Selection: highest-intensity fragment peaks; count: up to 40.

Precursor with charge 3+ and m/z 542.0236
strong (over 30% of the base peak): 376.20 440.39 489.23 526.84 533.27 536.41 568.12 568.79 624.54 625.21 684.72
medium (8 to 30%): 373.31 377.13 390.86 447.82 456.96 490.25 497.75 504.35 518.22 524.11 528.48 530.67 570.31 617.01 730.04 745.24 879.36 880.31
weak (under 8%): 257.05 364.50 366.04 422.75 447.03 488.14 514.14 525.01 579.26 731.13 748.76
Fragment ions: y1 = 376.20; y2 = 489.23; y3 = 617.01; y4 = 745.24; y4++ = 373.31; y5++ = 422.75; b3 = 570.31; b5++ = 390.86; b6 = 879.36; b6++ = 440.39; b7++ = 504.35; b8++ = 568.79; b9++ = 625.21; y1 13C = 377.13; y2 13C = 490.25; b6 13C = 880.31
Ranked matches:
- [+229.1629]-LLNPLVQQLK[+229.1629] [high]
Mods: a TMT 6/10/11-plex tag on the N-terminus and a TMT 6/10/11-plex tag on K10 | Theoretical neutral mass: 1623.0489 Da | Error: +0.0 ppm | Intensity explained: 54% | Backbone bonds with an ion: 6 of 9 | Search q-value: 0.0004 | From protein: Serine/threonine-protein kinase WNK2 (Wnk2, Q3UH66) | Residues: 1904-1913

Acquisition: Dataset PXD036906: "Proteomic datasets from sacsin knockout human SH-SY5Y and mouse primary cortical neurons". The sample is from Mus musculus. Proteolysis: trypsin. MS/MS fragmentation: CID. Fragments were measured at unit resolution, so match them within 0.5 m/z.